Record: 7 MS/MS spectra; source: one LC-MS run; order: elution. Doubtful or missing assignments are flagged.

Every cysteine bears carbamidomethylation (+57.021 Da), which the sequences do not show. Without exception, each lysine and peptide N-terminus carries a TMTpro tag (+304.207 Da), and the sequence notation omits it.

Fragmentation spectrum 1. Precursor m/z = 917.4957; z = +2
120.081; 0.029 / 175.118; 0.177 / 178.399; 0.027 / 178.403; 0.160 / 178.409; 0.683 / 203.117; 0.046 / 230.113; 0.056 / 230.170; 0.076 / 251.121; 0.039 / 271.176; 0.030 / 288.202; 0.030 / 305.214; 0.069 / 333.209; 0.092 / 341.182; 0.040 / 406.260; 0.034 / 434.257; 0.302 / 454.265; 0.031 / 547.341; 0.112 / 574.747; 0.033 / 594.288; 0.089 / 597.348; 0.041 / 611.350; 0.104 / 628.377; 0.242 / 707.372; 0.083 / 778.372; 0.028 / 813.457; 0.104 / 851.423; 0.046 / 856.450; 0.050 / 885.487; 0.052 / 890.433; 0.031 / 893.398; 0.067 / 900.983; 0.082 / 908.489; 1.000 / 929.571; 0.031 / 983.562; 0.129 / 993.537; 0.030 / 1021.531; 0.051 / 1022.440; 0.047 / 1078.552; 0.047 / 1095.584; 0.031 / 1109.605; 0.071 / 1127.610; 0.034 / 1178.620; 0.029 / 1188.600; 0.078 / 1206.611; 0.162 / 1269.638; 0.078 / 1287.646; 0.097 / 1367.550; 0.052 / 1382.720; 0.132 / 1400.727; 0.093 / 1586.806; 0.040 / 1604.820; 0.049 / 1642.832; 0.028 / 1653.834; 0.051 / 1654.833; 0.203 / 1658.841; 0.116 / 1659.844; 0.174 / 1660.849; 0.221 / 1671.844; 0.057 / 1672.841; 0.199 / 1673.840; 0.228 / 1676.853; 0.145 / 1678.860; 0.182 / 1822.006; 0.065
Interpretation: no reliable match

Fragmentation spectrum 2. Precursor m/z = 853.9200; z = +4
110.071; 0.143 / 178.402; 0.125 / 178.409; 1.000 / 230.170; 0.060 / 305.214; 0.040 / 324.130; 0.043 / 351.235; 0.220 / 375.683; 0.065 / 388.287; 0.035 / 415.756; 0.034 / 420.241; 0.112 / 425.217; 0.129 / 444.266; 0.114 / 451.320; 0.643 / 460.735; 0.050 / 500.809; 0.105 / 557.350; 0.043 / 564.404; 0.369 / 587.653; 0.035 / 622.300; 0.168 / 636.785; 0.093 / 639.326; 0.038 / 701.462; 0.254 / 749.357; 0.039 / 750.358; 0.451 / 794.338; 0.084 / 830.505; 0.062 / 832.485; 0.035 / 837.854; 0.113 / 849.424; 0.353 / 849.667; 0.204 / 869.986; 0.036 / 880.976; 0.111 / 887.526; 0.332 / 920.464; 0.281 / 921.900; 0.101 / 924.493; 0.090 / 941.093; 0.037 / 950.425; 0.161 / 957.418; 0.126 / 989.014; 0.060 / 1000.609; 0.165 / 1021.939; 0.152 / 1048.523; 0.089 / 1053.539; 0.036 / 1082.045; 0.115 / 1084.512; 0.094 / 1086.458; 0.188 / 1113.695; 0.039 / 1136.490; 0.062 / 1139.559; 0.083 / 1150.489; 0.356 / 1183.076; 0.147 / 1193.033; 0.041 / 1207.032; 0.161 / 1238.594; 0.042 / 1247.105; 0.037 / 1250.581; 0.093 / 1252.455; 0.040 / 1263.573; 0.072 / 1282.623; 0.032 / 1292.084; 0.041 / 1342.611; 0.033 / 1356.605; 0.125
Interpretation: none found

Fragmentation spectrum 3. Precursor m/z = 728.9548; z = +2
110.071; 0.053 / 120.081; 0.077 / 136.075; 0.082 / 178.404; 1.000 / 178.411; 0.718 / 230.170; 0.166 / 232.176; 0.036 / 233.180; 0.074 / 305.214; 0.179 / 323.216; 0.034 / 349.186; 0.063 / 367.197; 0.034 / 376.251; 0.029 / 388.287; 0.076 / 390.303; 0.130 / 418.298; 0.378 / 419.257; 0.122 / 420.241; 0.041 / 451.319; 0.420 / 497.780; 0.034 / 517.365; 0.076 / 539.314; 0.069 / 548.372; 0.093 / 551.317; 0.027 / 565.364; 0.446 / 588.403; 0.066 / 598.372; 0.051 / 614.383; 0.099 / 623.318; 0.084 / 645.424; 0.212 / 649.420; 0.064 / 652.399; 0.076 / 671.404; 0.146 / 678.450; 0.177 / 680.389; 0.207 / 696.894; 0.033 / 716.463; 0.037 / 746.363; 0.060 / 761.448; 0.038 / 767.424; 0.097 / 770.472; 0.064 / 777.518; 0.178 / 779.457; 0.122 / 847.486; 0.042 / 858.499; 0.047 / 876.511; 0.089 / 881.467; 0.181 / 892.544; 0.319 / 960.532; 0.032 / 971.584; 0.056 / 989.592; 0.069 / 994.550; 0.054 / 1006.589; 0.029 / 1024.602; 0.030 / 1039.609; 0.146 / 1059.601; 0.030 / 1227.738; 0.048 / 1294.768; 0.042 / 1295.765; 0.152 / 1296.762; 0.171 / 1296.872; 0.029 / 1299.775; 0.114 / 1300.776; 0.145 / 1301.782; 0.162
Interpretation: LFLVNN[Deamidated]K
Est. probability: 85%
Alternatives: LFLVN[Deamidated]NK (15%)
Elemental formula: C56[13C]14H115N11[15N]4O17 | Monoisotopic mass: 1455.8946 Da | Precursor error: +0.3 ppm | Cleavages seen: 5 of 6
Peak identities (first sequence): 120.081 imm(F), 305.214 whole tag, 390.303 a1, 418.298 b1, 451.319 y1, 565.364 b2, 678.450 b3, 680.389 y3, 761.448 y4-H2O, 777.518 b4, 779.457 y4, 892.544 y5, 1006.589 b6, 1039.609 y6

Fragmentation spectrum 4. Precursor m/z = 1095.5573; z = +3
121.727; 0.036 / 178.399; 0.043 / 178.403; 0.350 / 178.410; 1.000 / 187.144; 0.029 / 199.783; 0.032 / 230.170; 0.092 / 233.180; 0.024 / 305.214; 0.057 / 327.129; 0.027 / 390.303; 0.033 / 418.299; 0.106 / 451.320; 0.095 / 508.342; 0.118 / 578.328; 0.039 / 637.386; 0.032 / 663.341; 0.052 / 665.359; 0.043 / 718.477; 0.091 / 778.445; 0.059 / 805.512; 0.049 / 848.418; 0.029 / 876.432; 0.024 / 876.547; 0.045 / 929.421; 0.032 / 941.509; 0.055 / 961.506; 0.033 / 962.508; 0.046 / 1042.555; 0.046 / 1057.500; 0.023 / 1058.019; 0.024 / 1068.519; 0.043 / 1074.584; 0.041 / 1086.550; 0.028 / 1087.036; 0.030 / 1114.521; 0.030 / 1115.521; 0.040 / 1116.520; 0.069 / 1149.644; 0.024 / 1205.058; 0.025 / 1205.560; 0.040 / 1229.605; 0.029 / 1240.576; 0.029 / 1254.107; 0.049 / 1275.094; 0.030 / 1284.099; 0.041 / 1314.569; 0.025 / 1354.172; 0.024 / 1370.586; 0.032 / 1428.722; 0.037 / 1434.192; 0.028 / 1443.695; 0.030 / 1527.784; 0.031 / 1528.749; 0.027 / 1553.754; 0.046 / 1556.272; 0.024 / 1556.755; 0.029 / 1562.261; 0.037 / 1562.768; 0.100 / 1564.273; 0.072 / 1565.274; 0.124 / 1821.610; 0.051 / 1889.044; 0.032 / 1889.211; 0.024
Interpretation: ICSIYTQSGENSLVQEGSEASPIGK plus a sodium ion in place of a proton (+21.982 Da), site not determined
Est. probability: 90%
Alternatives: none
Peak identities: 305.214 whole tag, 390.303 a1, 418.299 b1, 451.320 y1, 508.342 y2, 578.328 b2, 665.359 b3, 718.477 y4, 778.445 b4, 805.512 y5, 876.547 y6, 941.509 b5, 1042.555 b6, 1058.019 y18++, 1149.644 y9, 1254.107 y21++, 1354.172 y23++, 1428.722 y11, 1434.192 y24++, 1527.784 y12

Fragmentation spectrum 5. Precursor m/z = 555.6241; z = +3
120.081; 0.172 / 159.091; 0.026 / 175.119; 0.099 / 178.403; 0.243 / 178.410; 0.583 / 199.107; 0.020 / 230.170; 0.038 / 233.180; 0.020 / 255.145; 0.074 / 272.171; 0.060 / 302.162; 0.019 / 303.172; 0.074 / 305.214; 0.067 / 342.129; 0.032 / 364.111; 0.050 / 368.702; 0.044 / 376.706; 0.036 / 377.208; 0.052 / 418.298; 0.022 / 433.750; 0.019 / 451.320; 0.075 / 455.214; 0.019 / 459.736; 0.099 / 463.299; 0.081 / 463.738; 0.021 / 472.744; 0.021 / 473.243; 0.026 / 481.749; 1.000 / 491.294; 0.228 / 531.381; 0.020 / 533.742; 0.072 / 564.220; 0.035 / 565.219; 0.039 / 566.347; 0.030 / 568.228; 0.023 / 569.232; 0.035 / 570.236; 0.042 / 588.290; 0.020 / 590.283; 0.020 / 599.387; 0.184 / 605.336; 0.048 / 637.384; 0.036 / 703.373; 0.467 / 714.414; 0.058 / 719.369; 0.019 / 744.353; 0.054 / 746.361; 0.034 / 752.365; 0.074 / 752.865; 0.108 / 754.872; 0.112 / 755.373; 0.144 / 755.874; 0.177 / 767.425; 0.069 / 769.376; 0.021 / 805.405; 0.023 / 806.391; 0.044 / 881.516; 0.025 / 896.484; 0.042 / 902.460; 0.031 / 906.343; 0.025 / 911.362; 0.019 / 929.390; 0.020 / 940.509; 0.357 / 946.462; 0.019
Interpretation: WPDPEDLLTPR, carrying a sodium ion in place of a proton (+21.982 Da) at an undetermined site
Est. probability: 90%
Alternatives: none
Peak identities: 159.091 imm(W), 175.119 y1, 255.145 y2-NH3, 272.171 y2, 305.214 whole tag, 342.129 DPE internal, 364.111 PED[Cation:Na] internal, 368.702 y6++, 463.299 a1, 472.744 y8-H2O++, 473.243 y8-H2O++ 13C, 481.749 y8++, 491.294 b1, 590.283 PED[Cation:Na]LL internal, 599.387 y5, 703.373 b3, 719.369 y6-NH3

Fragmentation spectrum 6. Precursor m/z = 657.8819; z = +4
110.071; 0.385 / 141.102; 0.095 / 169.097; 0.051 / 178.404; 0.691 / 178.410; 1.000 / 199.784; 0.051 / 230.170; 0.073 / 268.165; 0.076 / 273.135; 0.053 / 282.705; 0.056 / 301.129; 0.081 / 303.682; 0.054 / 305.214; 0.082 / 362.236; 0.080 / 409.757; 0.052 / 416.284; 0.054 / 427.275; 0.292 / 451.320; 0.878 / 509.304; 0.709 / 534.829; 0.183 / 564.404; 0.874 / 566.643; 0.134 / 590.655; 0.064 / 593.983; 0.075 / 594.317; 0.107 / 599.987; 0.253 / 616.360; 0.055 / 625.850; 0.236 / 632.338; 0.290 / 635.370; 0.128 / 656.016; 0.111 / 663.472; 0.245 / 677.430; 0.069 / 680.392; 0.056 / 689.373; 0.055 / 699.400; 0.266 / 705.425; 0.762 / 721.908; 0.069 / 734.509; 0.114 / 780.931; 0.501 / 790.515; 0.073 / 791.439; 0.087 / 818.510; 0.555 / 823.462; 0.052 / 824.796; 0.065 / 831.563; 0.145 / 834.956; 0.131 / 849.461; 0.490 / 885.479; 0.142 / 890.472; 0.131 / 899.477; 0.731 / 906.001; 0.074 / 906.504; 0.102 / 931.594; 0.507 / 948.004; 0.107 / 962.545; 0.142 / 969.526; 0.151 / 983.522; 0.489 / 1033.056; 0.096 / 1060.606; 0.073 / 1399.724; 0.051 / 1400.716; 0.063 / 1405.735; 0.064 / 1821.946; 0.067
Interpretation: unknown

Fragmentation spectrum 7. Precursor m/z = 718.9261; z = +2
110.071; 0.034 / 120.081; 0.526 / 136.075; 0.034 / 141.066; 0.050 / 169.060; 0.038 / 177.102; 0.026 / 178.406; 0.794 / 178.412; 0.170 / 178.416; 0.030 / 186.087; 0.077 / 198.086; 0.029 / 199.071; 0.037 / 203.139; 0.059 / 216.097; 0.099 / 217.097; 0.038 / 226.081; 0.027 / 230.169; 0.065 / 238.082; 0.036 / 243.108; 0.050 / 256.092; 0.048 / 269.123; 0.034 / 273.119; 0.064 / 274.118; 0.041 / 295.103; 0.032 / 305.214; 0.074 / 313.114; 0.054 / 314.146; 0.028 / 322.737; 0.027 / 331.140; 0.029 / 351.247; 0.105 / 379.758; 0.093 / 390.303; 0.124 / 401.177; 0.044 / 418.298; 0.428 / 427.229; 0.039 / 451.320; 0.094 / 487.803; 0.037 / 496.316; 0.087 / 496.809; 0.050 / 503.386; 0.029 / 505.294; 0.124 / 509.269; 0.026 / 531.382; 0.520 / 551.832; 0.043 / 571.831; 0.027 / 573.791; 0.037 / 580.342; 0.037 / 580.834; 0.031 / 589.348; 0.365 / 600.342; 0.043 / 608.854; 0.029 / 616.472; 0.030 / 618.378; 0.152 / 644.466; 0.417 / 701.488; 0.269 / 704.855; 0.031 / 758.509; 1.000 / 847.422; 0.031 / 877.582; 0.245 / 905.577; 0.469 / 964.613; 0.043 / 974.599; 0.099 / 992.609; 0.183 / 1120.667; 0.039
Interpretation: IILGGFSQGGAL
Est. probability: 99%
Alternatives: none
Elemental formula: C60[13C]7H110N14[15N]2O18 | Monoisotopic mass: 1435.8360 Da | Precursor error: +1.2 ppm | Cleavages seen: 9 of 11 | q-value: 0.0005
Peak identities: 120.081 imm(F), 186.087 QG internal, 198.086 SQ-H2O internal, 203.139 y2, 216.097 SQ internal, 243.108 QGG internal, 273.119 SQG internal, 305.214 whole tag, 314.146 QGGA internal, 390.303 a1, 418.298 b1, 503.386 a2, 531.382 b2, 616.472 a3, 644.466 b3, 701.488 b4, 758.509 b5, 877.582 a6, 905.577 b6, 964.613 a7, 974.599 b7-H2O, 992.609 b7, 1120.667 b8

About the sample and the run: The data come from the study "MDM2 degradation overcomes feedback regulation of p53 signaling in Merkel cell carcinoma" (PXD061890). Sample species: Homo sapiens. Proteolysis: trypsin. The peptide ions were fragmented by HCD; the mass spectrometer was Orbitrap Fusion Lumos.